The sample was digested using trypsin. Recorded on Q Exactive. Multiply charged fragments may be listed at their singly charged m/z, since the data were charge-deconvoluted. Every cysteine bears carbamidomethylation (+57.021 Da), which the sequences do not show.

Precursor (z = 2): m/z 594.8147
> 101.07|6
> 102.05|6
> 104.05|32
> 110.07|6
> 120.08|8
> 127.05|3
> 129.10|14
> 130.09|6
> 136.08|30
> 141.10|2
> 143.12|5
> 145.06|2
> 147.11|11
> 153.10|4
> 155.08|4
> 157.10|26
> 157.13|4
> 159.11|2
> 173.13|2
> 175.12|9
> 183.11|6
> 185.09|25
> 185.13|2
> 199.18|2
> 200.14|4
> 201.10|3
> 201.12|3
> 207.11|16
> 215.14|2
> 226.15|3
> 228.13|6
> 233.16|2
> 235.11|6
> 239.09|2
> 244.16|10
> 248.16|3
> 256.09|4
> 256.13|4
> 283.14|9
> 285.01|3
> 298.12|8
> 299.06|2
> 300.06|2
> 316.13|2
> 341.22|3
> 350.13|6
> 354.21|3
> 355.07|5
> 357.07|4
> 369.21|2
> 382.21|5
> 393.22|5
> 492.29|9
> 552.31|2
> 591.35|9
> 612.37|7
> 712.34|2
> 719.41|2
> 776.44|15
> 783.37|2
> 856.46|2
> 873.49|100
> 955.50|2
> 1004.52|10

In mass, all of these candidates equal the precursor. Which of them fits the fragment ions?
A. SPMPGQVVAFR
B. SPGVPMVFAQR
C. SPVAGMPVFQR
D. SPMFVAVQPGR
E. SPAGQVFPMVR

Which one? A, SPMPGQVVAFR.

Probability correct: 99%
Peak assignments:
  873.49 y8
  104.05 imm. M
  157.10 a2
  185.09 b2
  776.44 y7
  1004.52 y9
  492.29 y4
  283.14 internal PGQ
  591.35 y5
  175.12 y1
  298.12 b3-H2O
  120.08 imm. F
  228.13 internal QV
  101.07 imm. Q
  393.22 y3
  382.21 internal PGQV
  200.14 internal QV-CO
  155.08 internal PG
  719.41 y6
  316.13 b3
  552.31 internal PGQVVA
  856.46 y8-NH3